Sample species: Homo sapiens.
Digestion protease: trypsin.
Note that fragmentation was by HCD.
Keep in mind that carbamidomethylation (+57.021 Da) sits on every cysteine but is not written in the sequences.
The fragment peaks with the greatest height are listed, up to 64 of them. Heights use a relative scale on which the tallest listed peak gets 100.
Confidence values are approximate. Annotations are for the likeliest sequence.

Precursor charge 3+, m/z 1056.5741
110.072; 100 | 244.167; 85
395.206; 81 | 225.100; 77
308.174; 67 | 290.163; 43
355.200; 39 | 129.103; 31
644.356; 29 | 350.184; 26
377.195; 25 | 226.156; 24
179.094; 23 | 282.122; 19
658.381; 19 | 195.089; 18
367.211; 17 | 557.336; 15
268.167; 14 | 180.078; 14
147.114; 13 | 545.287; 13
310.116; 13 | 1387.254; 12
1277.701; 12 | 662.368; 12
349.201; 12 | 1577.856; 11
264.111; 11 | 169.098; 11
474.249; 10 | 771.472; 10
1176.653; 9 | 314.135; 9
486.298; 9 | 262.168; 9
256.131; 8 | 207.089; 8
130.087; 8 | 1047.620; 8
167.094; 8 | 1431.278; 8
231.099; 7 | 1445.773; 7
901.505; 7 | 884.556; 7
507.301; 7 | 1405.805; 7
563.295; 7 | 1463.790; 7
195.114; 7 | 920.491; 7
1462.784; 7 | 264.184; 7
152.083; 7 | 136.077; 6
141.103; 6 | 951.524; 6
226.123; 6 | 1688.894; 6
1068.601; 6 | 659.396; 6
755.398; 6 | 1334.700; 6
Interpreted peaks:
m/z 110.072: imm H
m/z 129.103: y_1-H2O
m/z 130.087: y_1-NH3
m/z 136.077: imm Y
m/z 141.103: int(PA-CO)
m/z 147.114: y_1
m/z 167.094: int(GH-CO)
m/z 169.098: int(PA)
m/z 195.089: int(GH)
m/z 207.089: int(HS-H2O)
m/z 225.100: int(HS)
m/z 226.156: y_2-H2O
m/z 231.099: int(TE)
m/z 244.167: y_2
m/z 256.131: int(SPA)
m/z 264.111: int(GHS-H2O)
m/z 268.167: int(PAV)
m/z 282.122: int(GHS)
m/z 290.163: b_3-H2O
m/z 308.174: b_3
m/z 355.200: y_3-H2O
m/z 367.211: a_4
m/z 377.195: b_4-H2O
m/z 395.206: b_4
m/z 474.249: b_5-H2O
m/z 486.298: y_4
m/z 545.287: b_6-H2O
m/z 557.336: y_5
m/z 563.295: b_6
m/z 644.356: b_7-H2O
m/z 658.381: y_6
m/z 662.368: b_7
m/z 771.472: y_7
m/z 884.556: y_8
m/z 901.505: b_10-H2O
m/z 1047.620: y_9
m/z 1176.653: y_10
m/z 1277.701: y_11
m/z 1387.254: y_26^2+
m/z 1405.805: y_12
m/z 1462.784: b_15
m/z 1463.790: b_15 13C
m/z 1577.856: y_14
m/z 1688.894: y_15-NH3
Rank 1: LGHSPAVGSITETLVQGDKTEYLLTALEPK [0.99]
Elemental formula: C141H231N35O47; Calculated monoisotopic mass: 3166.6762 Da; Mass error: +7.7 ppm; Backbone bonds with an ion: 17 of 29; Protein: Leucine-rich repeat transmembrane protein FLRT1 (FLRT1, Q9NZU1); Residues: 471-500; Taxon: Homo sapiens; Precursor neutral mass: 3166.700 Da